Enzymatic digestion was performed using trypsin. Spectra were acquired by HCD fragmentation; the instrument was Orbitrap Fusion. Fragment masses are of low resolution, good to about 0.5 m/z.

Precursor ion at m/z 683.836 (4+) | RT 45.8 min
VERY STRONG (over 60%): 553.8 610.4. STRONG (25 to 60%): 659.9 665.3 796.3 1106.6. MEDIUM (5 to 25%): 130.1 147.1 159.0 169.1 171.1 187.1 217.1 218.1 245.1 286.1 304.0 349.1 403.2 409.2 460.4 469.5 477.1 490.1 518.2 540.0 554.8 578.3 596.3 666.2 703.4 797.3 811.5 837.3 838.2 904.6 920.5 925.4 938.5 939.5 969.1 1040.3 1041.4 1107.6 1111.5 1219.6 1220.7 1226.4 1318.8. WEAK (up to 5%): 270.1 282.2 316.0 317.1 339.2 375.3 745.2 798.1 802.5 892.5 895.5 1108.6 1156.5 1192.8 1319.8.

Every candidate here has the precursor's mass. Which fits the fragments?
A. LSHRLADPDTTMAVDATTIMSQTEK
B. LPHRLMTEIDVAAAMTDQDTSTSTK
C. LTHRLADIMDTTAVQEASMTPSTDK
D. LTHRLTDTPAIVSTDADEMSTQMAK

LTHRLTDTPAIVSTDADEMSTQMAK, option D.

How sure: 0.99
Annotated peaks:
* 553.8 = b(10)²⁺
* 610.4 = b(11)²⁺
* 665.3 = y(6)
* 796.3 = y(7)
* 659.9 = b(12)²⁺
* 1106.6 = b(10)
* 1040.3 = y(9)
* 1219.6 = b(11)
* 969.1 = b(18)²⁺
* 578.3 = y(5)
* 349.1 = y(3)
* 938.5 = b(8)
* 218.1 = y(2)
* 837.3 = b(7)
* 1107.6 = b(10) M+1
* 518.2 = b(9)²⁺
* 797.3 = y(7) M+1
* 147.1 = y(1)
* 925.4 = y(8)
* 904.6 = b(17)²⁺
* 666.2 = y(6) M+1
* 477.1 = y(4)
* 187.1 = a(2)
* 1041.4 = y(9) M+1
* 469.5 = b(13)³⁺ or b(8)²⁺
* 1220.7 = b(11) M+1
* 811.5 = b(15)²⁺
* 1111.5 = y(10)
* 1318.8 = b(12)
* 920.5 = b(8)-H2O
* 130.1 = y(1)-NH3
* 703.4 = b(13)²⁺
* 1226.4 = y(11)
* 838.2 = b(7) M+1
* 802.5 = b(15)-H2O²⁺
* 1319.8 = b(12) M+1
* 1192.8 = b(22)²⁺
* 895.5 = b(17)-H2O²⁺